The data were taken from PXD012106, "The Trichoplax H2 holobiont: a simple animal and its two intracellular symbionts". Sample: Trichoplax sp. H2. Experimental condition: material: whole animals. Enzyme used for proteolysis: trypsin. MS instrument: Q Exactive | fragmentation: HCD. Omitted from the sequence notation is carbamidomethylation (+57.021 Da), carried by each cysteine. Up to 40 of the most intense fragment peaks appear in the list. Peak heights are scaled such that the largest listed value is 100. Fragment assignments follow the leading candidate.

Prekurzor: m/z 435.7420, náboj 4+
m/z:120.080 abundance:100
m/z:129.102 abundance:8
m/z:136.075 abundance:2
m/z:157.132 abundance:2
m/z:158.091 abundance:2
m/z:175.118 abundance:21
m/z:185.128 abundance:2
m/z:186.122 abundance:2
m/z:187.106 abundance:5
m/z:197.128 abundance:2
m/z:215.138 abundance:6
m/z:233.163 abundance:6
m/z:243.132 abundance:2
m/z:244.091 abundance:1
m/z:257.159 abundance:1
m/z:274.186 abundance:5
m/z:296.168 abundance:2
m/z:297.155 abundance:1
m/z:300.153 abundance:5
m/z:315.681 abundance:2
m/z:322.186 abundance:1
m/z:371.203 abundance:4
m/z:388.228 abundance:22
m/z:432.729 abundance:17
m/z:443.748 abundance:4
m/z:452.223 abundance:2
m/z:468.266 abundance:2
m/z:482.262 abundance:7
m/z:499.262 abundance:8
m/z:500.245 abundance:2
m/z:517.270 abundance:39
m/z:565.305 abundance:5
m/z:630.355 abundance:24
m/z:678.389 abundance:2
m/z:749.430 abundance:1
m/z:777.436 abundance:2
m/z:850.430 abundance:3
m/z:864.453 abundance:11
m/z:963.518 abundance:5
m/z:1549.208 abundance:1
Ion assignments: Imm-F at 120.080, int. AI-CO at 157.132, y1-NH3 at 158.091, y1 at 175.118, int. AI at 185.128, int. LE-CO at 215.138, int. LE at 243.132, int. EN at 244.091, y2-NH3 at 257.159, y2 at 274.186, int. IAD at 300.153, y5^2 at 315.681, int. HAI at 322.186, y3-NH3 at 371.203, y3 at 388.228, b8^2 at 432.729, b4 at 452.223, b9^2 at 482.262, y4-H2O at 499.262, y4-NH3 at 500.245, y4 at 517.270, b5 at 565.305, y5 at 630.355, b6 at 678.389, b7 at 749.430, b8 at 864.453, b9 at 963.518
Assignment: DKHAIIADVFLENVR
Chance of being right: 0.98
Modifications: none; Calculated mass: 1738.9366 Da; Mass error: +1.3 ppm; Share of listed intensity explained: 88%; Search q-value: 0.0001; Source protein: long-chain-fatty-acid--CoA ligase (TRIADDRAFT_21641, B3RNU9); Position in protein: 84-98